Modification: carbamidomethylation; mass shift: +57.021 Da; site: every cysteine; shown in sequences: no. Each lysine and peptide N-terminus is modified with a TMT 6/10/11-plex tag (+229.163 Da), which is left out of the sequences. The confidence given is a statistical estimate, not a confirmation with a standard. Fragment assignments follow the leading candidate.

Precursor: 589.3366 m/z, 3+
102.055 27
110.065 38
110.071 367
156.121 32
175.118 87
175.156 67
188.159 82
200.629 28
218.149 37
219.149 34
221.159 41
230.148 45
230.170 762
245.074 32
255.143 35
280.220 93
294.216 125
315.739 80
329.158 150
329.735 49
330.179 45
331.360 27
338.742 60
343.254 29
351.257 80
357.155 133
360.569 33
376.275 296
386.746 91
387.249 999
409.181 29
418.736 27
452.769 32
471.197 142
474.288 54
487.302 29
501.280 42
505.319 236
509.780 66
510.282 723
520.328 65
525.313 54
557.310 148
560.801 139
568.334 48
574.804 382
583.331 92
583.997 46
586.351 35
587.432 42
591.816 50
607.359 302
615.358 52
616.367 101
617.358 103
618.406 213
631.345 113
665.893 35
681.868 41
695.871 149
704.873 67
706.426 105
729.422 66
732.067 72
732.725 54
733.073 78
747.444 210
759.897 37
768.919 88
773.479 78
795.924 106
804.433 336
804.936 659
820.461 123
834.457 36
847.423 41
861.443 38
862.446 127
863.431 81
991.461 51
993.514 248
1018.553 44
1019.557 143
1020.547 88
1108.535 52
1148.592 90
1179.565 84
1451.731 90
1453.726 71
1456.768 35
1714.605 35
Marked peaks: 102.06 -> E immonium; 230.17 -> whole tag; 245.07 -> int DE; 294.22 -> b1++; 329.74 -> b2++; 376.28 -> y1; 387.25 -> b3++; 452.77 -> b4++; 487.30 -> y2-H2O; 501.28 -> b5-H2O++; 505.32 -> y2; 510.28 -> b5++; 574.80 -> b6++; 583.33 -> prec-H2O+++; 587.43 -> b1; 618.41 -> y3; 631.35 -> b7++; 695.87 -> b8++; 747.44 -> y4; 993.51 -> y6; 1019.56 -> b5; 1108.54 -> y7; 1148.59 -> b6; 1179.57 -> y8
First choice: KADMDELEK
Estimated confidence: 99%
Could also be: -
Modified residues: only the fixed ones; Elemental formula: C68[13C]12H135N14[15N]3O24S; Theoretical neutral mass: 1764.9900 Da; Precursor error: -1.2 ppm; Share of listed intensity explained: 47%; Bonds covered: 8 of 8; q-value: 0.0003; Source protein: Structural maintenance of chromosomes protein (SMC1, Q8AWB7); Neutral mass: 1764.988 Da

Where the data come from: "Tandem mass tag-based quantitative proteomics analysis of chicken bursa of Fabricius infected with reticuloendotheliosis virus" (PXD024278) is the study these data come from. Derived from Gallus gallus. Bursa ground in liquid nitrogen, TCA/acetone precipitation, SDS lysis, trypsin digestion, TMT labelling and pooling, high-pH reversed-phase fractionation into 6 fractions; nanoLC (EASY-nLC 1000) Q Exactive Plus DDA. The sample: strain: specific-pathogen-free chicken; material: bursa of Fabricius; fraction: 5. Protease used: trypsin. Recorded with HCD fragmentation (instrument: Q Exactive Plus).